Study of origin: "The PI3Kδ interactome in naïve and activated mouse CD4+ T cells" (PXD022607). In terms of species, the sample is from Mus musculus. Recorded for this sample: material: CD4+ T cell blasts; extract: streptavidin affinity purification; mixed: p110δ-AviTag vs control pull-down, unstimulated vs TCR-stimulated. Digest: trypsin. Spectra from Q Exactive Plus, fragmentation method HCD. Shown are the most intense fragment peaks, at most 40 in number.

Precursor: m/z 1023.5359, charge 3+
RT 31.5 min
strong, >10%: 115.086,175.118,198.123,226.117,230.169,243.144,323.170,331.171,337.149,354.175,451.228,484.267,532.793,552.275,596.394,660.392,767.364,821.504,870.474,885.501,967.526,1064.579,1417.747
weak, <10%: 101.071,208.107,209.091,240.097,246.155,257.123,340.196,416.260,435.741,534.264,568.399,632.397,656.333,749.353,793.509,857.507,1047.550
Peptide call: (ac)-M(ox)LK(tmt)PQPPQQTSQPQQPPPTQQAVAR, 0.90
Mods: acetylation on the N-terminus, oxidation on M1 and a TMT 6/10/11-plex tag on K3 | Calculated mass: 3067.6076 Da | Backbone bonds with an ion: 9 of 24 | Protein: Ataxin-2-like protein (Atxn2l, Q7TQH0) | Location: 1-25 | Species: Mus musculus | Observed mass: 3067.586 Da | Stretches of unproven order: M1-K3, P4-Q5, P6-Q12, P13-Q15, P18-Q21, A22-V23
Matched peaks: 101.071 -> imm(Q), 175.118 -> y1+, 198.123 -> internal PQ-CO, 226.117 -> internal PQ, 230.169 -> intact tag, 246.155 -> y2+, 257.123 -> internal QQ, 323.170 -> internal PQP, 354.175 -> internal PQQ, 416.260 -> y4+, 435.741 -> y8++, 451.228 -> internal QPPQ, 484.267 -> y9++, 532.793 -> y10++, 552.275 -> internal PPQQT, 568.399 -> internal LK(tmt)P, 596.394 -> b3-CH4SO+, 632.397 -> a3+, 660.392 -> b3+, 821.504 -> b5-CH4SO+, 857.507 -> a5+, 870.474 -> y8+, 885.501 -> b5+, 967.526 -> y9+, 1047.550 -> y10-NH3+, 1064.579 -> y10+, 1417.747 -> y13+